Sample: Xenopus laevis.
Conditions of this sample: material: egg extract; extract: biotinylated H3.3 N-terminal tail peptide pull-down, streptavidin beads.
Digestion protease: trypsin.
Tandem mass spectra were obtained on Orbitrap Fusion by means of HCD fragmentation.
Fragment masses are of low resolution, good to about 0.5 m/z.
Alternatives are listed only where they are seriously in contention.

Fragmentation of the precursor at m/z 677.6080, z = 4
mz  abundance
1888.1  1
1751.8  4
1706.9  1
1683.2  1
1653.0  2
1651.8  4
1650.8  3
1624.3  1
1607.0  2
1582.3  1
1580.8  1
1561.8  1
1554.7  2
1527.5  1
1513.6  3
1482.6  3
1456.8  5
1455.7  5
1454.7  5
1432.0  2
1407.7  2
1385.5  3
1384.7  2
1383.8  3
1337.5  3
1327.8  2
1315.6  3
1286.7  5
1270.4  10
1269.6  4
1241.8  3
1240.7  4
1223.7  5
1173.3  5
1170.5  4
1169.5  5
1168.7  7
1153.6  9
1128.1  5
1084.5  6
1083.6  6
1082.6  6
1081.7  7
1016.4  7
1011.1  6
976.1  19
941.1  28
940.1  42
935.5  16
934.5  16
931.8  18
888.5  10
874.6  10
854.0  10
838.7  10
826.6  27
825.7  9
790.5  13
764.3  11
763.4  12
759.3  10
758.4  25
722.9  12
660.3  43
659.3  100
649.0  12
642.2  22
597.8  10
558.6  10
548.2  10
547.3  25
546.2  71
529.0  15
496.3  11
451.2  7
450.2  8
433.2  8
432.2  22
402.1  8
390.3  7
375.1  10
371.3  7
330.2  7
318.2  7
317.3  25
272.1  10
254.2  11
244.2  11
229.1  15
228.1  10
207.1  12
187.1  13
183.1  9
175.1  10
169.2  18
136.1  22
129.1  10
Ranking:
1. EGLPVALDKHILGFDTGDAVLNDAAR, probability 90%
PTMs: none
Chemical formula: C119H191N33O39
Cleavages seen: 11 of 25
From protein: RNA transcription, translation and transport factor protein (rtraf, Q63ZS0)
Observed mass: 2706.403 Da
Order not shown by the fragments: E1-G2, L3-V5, A6-L12, G13-T16, G17-D18
Annotation: y1 +R (175.1); y3 +AA (317.3); y4 +D (432.2); y5 +N (546.2); y6 +L (659.3); y6++ (330.2); y7 +V (758.4); b2 +EG (187.1); b5 +LPV (496.3); b12 (1286.7); b16 (1706.9); b16++ (854.0); b18++ +GD (940.1); b21++ +AVL (1081.7); y2-H2O (228.1); y2-NH3 (229.1); y6-NH3 (642.2); y11-H2O (1084.5); b12-NH3 (1269.6); a3 (272.1); y4 13C (433.2); y5 13C (547.3); y6 13C (660.3); y7 13C (759.3)